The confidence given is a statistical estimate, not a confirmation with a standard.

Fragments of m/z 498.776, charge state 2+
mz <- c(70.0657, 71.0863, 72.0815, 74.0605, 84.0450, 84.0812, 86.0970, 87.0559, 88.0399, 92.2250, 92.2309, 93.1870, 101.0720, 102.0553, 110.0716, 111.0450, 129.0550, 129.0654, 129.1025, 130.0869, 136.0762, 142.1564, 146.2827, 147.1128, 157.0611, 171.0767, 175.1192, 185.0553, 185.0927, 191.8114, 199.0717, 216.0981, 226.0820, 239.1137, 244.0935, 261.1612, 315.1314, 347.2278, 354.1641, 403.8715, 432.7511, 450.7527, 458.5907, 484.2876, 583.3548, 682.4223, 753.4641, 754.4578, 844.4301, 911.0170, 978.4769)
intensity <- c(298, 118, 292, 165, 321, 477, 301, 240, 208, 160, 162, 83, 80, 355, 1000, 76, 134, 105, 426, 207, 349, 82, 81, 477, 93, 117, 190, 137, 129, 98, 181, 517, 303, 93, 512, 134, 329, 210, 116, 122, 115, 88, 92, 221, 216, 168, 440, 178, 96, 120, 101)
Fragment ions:
72.0815 → V immonium
74.0605 → T immonium
84.0450 → E-H2O immonium
84.0812 → K-NH3 immonium
87.0559 → a1
102.0553 → E immonium
110.0716 → H immonium
129.1025 → y1-H2O
130.0869 → y1-NH3
147.1128 → y1
216.0981 → a2
226.0820 → b2-H2O
239.1137 → internal-HT
244.0935 → b2
315.1314 → b3
347.2278 → y3
432.7511 → y8-H2O(2+)
484.2876 → y4
583.3548 → y5
682.4223 → y6
753.4641 → y7
Peptide candidates:
- NEAVVHTVK: confident, 99%
Theoretical neutral mass: 995.5400 Da
Share of listed intensity explained: 63%
Backbone bonds with an ion: 6 of 8
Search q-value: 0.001
Taxon: Drosophila melanogaster
Order not shown by the fragments: N1-E2, T7-V8

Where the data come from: This one is from Drosophila melanogaster. Experimental condition: material: larval hemolymph; genotype: fat body Mgat2-V5-TurboID (Golgi-targeted); treatment: wing disc ablation. Proteolytic enzyme: trypsin. MS2 spectra: HCD, acquired on Q Exactive.